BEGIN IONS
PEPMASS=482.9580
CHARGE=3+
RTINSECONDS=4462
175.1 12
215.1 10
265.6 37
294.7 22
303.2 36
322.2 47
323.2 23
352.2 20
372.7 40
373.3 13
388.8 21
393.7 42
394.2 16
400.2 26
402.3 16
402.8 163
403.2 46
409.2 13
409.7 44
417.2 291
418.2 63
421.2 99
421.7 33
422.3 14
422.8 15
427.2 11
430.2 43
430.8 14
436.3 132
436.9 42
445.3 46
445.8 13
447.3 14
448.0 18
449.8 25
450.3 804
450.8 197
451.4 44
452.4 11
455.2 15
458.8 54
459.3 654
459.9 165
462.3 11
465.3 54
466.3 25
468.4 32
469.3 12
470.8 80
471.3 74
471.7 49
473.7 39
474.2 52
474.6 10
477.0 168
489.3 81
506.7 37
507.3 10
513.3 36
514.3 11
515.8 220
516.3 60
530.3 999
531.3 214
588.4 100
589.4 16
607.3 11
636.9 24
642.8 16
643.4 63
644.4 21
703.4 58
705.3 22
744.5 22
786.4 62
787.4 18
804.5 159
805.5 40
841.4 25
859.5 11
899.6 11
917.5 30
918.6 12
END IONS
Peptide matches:
* [+304.2071]-LAVDTIINQR: secure, 99%
Mods: a TMTpro tag on the N-terminus | Formula: C57[13C]7H112N16[15N]2O19 | Theoretical neutral mass: 1445.8527 Da | Precursor mass error: -0.3 ppm | Bond coverage: 8 of 9 | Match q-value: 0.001 | Species: Streptomyces formicae | Neutral mass: 1445.852 Da | Cleavage: one end was not made by the enzyme | Order not shown by the fragments: L1-A2
Assigned peaks: 303.2 (y2 +QR), 417.2 (y3 +N), 530.3 (y4 +I), 265.6 (y4++), 643.4 (y5 +I), 322.2 (y5++), 744.5 (y6 +T), 372.7 (y6++), 859.5 (y7 +D), 430.2 (y7++), 489.3 (b2 +[+304.2071]-LA), 588.4 (b3 +V), 703.4 (b4 +D), 804.5 (b5 +T), 402.8 (b5++), 917.5 (b6 +I), 459.3 (b6++), 636.9 (b9++ +INQ), 400.2 (y3-NH3), 513.3 (y4-NH3), 841.4 (y7-H2O), 421.2 (y7-H2O++), 470.8 (y8-H2O++), 786.4 (b5-H2O), 450.3 (b6-H2O++), 477.0 (prec-H2O+++), 514.3 (y4-NH3 isotope), 531.3 (y4 isotope), 589.4 (b3 isotope), 644.4 (y5 isotope), 787.4 (b5-H2O isotope), 805.5 (b5 isotope), 918.6 (b6 isotope)

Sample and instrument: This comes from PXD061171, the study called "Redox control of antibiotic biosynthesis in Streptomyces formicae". The sample originates from Streptomyces formicae. Sample conditions: material: whole-cell biomass; medium: SFM agar; time: 5 days growth. Digest: trypsin. Acquisition details: instrument Orbitrap Eclipse, fragmentation CID. Fragments were measured at unit resolution, so match them within 0.5 m/z.